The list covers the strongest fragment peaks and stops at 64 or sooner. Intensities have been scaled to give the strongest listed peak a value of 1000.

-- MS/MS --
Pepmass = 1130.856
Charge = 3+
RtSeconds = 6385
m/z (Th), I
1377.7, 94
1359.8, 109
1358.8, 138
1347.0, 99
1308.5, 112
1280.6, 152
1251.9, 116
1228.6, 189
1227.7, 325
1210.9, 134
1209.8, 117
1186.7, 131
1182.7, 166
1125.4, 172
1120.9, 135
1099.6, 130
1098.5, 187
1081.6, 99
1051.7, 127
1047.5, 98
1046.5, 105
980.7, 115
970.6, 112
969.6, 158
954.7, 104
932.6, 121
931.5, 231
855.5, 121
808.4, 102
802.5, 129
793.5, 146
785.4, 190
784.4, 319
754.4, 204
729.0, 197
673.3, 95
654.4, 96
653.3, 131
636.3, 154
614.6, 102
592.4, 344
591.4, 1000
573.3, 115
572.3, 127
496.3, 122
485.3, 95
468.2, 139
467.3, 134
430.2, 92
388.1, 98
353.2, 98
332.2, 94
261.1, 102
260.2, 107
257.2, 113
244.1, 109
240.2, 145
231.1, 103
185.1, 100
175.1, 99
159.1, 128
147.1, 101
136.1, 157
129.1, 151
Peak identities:
  147.1 y1+
  260.2 y2+
  591.4 y5+
  754.4 y6+
  855.5 y7+
  969.6 y8+
  1098.5 y9+
  1227.7 y10+
  1358.8 y11+
  257.2 b2+
  485.3 b4+
  653.3 b6+
  784.4 b7+
  931.5 b8+
  1046.5 b9+
  802.5 b14++
  240.2 b2-NH3+
  353.2 b3-NH3+
  467.3 b4-H2O+
  468.2 b4-NH3+
  636.3 b6-NH3+
  793.5 b14-H2O++
  129.1 y1-H2O+ or b2++
  136.1 Imm-Y
  592.4 y5+ M+1
  785.4 b7+ M+1
  932.6 b8+ M+1
  970.6 y8+ M+1
  1099.6 y9+ M+1
  1359.8 y11+ M+1
Interpretation: QQIDPAMFDQAQTEIQSTMEENTYPSFLK
Probability correct: 0.99
Also possible: none in contention
Chemical formula: C147H224N36O52S2 | Theoretical neutral mass: 3389.5432 Da | Intensity explained: 58% | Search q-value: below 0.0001 | From protein: Axin-1 (Axin1, O35625) | Protein's organism: Mus musculus | Order taken from the database: I3-D4, P5-A6, Q10-E14, I15-T18, P25-F27

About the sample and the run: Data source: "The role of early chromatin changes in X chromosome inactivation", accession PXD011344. The sample originates from Mus musculus. Proteins were proteolysed with trypsin. Run on Orbitrap Fusion, fragmented with HCD. MS2 resolution: low (0.5 m/z tolerance).